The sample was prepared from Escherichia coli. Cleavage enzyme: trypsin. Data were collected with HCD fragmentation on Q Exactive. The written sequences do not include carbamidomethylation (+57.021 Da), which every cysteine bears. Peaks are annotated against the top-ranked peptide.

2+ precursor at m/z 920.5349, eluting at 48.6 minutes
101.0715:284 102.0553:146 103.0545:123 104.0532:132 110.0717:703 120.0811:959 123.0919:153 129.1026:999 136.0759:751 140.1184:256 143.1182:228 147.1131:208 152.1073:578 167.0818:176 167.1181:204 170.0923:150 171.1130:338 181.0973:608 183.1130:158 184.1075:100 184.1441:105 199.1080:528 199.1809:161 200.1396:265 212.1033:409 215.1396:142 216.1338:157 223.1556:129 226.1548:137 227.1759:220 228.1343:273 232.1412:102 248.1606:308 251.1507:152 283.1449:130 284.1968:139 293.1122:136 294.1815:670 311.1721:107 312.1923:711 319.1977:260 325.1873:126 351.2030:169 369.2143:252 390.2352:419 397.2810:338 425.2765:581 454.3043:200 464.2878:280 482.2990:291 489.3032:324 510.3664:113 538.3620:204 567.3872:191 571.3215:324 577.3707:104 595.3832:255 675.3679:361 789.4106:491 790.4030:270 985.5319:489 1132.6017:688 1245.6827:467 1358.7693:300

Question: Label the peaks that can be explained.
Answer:
147.1131 y1
248.1606 y2
319.1977 y3
390.2352 y4
489.3032 y5
675.3679 y7
789.4106 y8
985.5319 y9
1132.6017 y10
1245.6827 y11
1358.7693 y12
171.1130 b2
369.2143 b4
482.2990 b5
595.3832 b6
129.1026 y1-H2O
351.2030 b4-H2O
464.2878 b5-H2O
577.3707 b6-H2O
143.1182 a2
454.3043 a5
567.3872 a6
294.1815 internal IPT-H2O
312.1923 internal IPT
425.2765 internal IPTL
538.3620 internal PTLLL
571.3215 internal LFK[Crotonyl]N
102.0553 Imm-E
120.0811 Imm-F

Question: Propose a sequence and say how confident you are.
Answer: GIPTLLLFK[Crotonyl]NGEVAATK
ID confidence: 99%
Other contenders: none in contention

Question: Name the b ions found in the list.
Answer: b2, b4, b5 and b6.